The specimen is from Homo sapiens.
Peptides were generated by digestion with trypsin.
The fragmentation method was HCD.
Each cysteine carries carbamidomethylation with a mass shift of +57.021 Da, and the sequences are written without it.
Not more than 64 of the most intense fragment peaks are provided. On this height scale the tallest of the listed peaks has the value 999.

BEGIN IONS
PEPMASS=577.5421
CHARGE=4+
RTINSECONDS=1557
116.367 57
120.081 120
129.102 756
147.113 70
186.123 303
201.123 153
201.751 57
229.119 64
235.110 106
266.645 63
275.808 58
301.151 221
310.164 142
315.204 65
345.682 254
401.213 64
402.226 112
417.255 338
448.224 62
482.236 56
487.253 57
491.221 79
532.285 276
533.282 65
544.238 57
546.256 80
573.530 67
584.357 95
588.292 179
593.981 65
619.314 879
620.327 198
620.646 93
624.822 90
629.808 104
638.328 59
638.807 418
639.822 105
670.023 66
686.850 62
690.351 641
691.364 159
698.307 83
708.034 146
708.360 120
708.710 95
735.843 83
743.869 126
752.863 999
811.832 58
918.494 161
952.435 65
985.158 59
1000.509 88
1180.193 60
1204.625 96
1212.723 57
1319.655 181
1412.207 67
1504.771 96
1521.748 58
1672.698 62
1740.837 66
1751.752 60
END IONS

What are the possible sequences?
GKDFSGRPQMATLDIASN(+0.98)NRK
Confidence: 0.90
Close rivals: GKDFSGRPQMATLDIASNN(+0.98)RK (0.05)

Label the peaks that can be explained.
752.863 is b14(2+); 619.314 is y5; 129.102 is y1-H2O; 690.351 is y6; 638.807 is b12(2+); 417.255 is y3; 186.123 is b2; 532.285 is y4; 345.682 is y6(2+); 301.151 is b3; 588.292 is b11(2+); 201.123 is int(LD-CO); 310.164 is y5(2+); 743.869 is b14-H2O(2+); 120.081 is imm(F); 402.226 is y7(2+); 235.110 is int(FS); 629.808 is b12-H2O(2+); 620.646 is y17(3+); 147.113 is y1; 229.119 is int(LD); 266.645 is y4(2+); 686.850 is b13-NH3(2+); 448.224 is b4; 487.253 is b9(2+)

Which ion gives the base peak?
m/z 752.863 corresponds to b14(2+), i.e. the first 14 residues (GKDFSGRPQMATLD), charge 2+.

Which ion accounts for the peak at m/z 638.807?
Assignment for m/z 638.807: b12(2+), i.e. the first 12 residues (GKDFSGRPQMAT), charge 2+.

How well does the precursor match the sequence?
Expected m/z 577.5432; deviation -1.9 ppm.